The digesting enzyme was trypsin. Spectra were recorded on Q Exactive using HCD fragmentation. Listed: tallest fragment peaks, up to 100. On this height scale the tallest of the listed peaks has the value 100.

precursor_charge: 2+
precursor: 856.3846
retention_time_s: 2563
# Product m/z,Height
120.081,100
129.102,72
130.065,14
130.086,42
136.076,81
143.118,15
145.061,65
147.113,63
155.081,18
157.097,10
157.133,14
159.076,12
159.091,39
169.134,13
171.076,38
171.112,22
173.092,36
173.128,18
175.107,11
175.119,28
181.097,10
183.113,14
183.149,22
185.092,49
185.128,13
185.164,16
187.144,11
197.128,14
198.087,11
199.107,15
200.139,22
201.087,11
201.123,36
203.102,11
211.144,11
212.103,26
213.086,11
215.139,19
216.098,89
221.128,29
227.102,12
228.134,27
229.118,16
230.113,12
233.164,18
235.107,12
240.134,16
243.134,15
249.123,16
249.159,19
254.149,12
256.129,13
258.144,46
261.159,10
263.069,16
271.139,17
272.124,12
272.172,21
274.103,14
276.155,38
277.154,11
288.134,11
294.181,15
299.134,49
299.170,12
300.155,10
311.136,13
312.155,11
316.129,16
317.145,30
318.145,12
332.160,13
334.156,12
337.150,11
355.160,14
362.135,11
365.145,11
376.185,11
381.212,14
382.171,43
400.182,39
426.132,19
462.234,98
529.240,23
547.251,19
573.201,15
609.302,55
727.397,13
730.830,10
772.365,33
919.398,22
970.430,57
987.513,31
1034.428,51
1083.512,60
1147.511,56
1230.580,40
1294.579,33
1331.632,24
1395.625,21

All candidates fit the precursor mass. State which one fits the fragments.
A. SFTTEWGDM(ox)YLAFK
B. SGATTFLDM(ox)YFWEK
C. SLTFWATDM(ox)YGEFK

B (SGATTFLDM(ox)YFWEK). Totals of matched b and y ions: 3 for A, 13 for B and 3 for C.

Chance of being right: 99%
Labelled peaks:
- imm F, 120.08
- y1-H2O, 129.10
- y1-NH3, 130.09
- imm Y, 136.08
- b2, 145.06
- y1, 147.11
- int AT-H2O, 155.08
- imm W, 159.09
- int AT, 173.09
- int TT-CO, 175.11
- int TT-H2O, 185.09
- b3-H2O, 198.09
- int LD-CO, 201.12
- int TT, 203.10
- int GAT-H2O, 212.10
- b3, 216.10
- int TF-CO, 221.13
- int LD, 229.12
- int GAT, 230.11
- int FL-CO, 233.16
- int TF, 249.12
- y2-H2O, 258.14
- int FL, 261.16
- int DM(ox), 263.07
- y2, 276.16
- int WE-CO, 288.13
- b4-H2O, 299.13
- int YF, 311.14
- int WE, 316.13
- b4, 317.15
- int FW, 334.16
- int FLD, 376.19
- b5-H2O, 400.18
- int DM(ox)Y, 426.13
- y3, 462.23
- b6-H2O, 547.25
- int DM(ox)YF, 573.20
- y4, 609.30
- y5, 772.37
- y6, 919.40
- y7-CH4SO, 970.43
- y7, 1034.43
- y8-CH4SO, 1083.51
- y8, 1147.51
- y9-CH4SO, 1230.58
- y9, 1294.58
- y10-CH4SO, 1331.63
- y10, 1395.63